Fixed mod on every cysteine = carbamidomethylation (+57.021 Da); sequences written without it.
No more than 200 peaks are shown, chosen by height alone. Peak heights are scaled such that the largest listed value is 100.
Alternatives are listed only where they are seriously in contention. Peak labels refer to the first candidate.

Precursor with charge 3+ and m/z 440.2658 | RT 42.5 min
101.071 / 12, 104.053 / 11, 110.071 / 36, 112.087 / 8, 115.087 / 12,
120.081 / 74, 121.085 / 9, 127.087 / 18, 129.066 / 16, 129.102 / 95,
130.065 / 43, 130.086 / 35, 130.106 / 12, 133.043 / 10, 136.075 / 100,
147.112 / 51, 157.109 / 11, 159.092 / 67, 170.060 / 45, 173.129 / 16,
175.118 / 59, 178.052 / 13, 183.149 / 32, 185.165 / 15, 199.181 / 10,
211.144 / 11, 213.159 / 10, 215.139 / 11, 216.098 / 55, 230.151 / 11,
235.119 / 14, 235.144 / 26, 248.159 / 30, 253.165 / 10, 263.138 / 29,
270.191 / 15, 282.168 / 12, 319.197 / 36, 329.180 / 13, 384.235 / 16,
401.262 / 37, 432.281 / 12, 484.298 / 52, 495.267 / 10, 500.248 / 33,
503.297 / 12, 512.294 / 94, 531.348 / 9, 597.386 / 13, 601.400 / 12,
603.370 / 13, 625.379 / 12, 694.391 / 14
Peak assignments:
147.112  y_1 +K
248.159  y_2 +T
319.197  y_3 +A
432.281  y_4 +I
531.348  y_5 +V
270.191  b_2 +RI
384.235  b_3 +N
512.294  b_4 +Q
625.379  b_5 +I
129.102  y_1-H2O
130.086  y_1-NH3
230.151  y_2-H2O
253.165  b_2-NH3
127.087  b_2-NH3++
495.267  b_4-NH3
484.298  a_4
597.386  a_5
101.071  immonium Q
112.087  immonium R-NH3
136.075  immonium Y
130.106  y_1-H2O iso1
Putative IDs:
#1 RINQIYVIATK 0.99
Mods: none; Molecular formula: C60H103N17O16; Theoretical neutral mass: 1317.7769 Da; Mass error: -1.0 ppm; Backbone bonds with an ion: 9 of 10; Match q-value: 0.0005; Precursor neutral mass: 1317.776 Da; Stretches of unproven order: R1-I2

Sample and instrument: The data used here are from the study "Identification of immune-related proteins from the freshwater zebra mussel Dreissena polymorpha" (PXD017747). Sample from Dreissena polymorpha. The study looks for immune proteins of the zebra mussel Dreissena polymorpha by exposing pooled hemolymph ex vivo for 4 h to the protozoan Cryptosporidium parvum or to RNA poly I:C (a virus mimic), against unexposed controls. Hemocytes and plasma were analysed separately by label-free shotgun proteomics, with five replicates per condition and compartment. Digestion enzyme: trypsin. Spectra from Q Exactive HF.